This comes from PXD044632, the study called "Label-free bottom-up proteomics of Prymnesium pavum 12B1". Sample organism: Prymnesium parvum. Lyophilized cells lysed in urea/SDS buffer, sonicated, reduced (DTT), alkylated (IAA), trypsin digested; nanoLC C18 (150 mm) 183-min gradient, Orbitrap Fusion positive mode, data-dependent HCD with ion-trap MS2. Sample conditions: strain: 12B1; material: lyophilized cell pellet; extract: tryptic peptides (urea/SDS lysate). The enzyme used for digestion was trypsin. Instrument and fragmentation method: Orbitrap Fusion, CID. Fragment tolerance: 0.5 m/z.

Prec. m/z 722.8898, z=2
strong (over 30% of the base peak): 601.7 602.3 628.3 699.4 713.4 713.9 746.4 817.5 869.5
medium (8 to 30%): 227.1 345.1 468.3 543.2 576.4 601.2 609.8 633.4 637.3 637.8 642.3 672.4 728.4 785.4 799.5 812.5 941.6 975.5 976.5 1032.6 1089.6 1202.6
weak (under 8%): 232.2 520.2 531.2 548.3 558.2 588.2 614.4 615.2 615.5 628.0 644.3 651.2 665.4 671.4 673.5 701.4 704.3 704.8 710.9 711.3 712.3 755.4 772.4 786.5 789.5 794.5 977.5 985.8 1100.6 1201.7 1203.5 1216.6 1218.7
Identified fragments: 232.2 [y2 +GR], 345.1 [y3 +I], 531.2 [y5 +AD], 628.3 [y6 +P], 699.4 [y7 +A], 812.5 [y8 +I], 869.5 [y9 +G], 1032.6 [y10 +Y], 1089.6 [y11 +G], 1218.7 [y12 +E], 609.8 [y12++], 227.1 [b2 +LL], 576.4 [b5 +EGY], 633.4 [b6 +G], 746.4 [b7 +I], 817.5 [b8 +A], 1100.6 [b11 +PAD], 794.5 [y8-H2O], 1201.7 [y12-NH3], 558.2 [b5-H2O], 728.4 [b7-H2O], 799.5 [b8-H2O], 548.3 [a5], 789.5 [a8], 713.9 [p-H2O++]
ID: LLEGYGIAPADIGR
Probability correct: 99%
PTMs: none
Calculated mass: 1443.7722 Da
Mass error: -4.9 ppm
Cleavages seen: 10 of 13
Protein match: Hydroxymethylglutaryl-CoA synthase (AB1Y20_005048, A0AB34J650)
Location: 66-79